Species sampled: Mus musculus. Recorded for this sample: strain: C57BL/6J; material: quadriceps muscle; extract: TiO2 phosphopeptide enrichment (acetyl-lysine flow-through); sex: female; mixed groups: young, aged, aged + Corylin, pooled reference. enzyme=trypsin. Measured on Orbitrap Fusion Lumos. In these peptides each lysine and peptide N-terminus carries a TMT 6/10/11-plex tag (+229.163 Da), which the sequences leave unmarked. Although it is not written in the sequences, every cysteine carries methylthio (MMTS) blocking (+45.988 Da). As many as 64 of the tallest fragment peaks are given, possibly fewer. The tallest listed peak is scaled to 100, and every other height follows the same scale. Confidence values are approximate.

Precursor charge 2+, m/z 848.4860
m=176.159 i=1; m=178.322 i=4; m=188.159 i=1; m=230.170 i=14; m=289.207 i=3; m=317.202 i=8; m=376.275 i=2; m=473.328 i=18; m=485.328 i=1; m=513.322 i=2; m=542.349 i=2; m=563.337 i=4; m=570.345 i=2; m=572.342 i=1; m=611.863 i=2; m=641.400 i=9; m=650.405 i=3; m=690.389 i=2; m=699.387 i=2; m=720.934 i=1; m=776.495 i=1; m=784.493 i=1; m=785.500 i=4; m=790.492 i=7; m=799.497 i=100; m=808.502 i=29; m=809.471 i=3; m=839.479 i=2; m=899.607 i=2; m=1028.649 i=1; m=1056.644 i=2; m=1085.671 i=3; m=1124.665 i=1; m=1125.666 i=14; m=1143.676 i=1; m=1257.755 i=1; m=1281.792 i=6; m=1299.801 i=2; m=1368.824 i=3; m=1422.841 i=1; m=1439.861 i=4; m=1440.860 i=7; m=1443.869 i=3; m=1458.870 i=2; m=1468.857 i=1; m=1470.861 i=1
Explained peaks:
- 799.497: precursor-H3PO4^2
- 473.328: y2
- 1125.666: b7-H3PO4
- 230.170: cleaved tag
- 641.400: y8-H3PO4^2
- 317.202: b1
- 1281.792: y8-H3PO4
- 563.337: b7-H3PO4^2
- 289.207: a1
- 1085.671: y6-H3PO4
- 699.387: b5
- 376.275: y1
- 1056.644: b6
- 839.479: precursor-H2O^2
- 899.607: y4-H3PO4
- 690.389: y8^2
- 570.345: b4
- 513.322: b3
- 611.863: b8-H3PO4^2
- 542.349: y3-H3PO4
- 1028.649: y5-H3PO4
- 485.328: a3
Top candidate: SPVGEKS(ph)PK - 0.99
Mods: phosphorylation on S7 | Residues the ladder does not order: P2-V3